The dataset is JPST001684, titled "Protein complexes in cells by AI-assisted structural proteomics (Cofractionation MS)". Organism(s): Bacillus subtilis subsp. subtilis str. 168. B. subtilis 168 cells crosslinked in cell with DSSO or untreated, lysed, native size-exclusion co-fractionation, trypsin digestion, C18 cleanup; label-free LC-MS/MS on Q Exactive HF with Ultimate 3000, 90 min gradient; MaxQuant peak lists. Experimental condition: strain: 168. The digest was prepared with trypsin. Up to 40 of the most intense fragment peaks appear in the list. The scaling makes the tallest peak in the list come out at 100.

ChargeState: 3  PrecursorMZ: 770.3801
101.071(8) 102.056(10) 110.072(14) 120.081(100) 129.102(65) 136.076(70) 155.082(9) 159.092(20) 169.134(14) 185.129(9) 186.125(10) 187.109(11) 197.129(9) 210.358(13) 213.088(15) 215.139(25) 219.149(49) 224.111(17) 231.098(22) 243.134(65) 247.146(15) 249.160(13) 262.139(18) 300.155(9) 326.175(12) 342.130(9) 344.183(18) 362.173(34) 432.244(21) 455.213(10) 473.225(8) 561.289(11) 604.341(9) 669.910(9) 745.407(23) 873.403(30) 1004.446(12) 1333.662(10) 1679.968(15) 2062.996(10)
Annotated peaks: b4-H2O (455.213), b4 (473.225), y11++ (561.289), y6 (604.341), b9 (873.403), b10 (1004.446)
Potential peptides: {"RNAMGASNAMIAADM[Oxidation]ALAGITSR": "60%"}
Observed mass: 2308.118 Da